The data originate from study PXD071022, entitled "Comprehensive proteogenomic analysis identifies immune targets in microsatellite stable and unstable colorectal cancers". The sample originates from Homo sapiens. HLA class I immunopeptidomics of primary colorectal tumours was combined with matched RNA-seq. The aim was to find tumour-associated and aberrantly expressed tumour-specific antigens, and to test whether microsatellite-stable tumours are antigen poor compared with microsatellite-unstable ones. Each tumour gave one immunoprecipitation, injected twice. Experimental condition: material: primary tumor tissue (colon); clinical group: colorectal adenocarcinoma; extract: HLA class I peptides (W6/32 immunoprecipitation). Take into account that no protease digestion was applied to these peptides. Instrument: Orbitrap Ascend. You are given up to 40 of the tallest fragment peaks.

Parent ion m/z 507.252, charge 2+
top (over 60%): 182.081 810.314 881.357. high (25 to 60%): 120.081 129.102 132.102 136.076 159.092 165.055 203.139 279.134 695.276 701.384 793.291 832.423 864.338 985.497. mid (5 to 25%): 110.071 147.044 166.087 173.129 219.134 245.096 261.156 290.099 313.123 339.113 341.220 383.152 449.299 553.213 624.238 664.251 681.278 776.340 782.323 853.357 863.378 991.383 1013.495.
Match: VKAISSDMY - very likely
PTMs: none
Theoretical neutral mass: 1012.4899 Da
Explained intensity: 24%
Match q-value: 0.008
Protein match: ADP-ribosylation factor GTPase-activating protein 3 (ARFGAP3, Q9NP61)
Organism: Homo sapiens
Order not shown by the fragments: V1-D7
Fragment matches: 182.08 = y1+ | 313.12 = y2+ | 701.38 = b7+ | 832.42 = b8+ | 1013.50 = parent+ | 290.10 = int(SSD) | 136.08 = immonium Y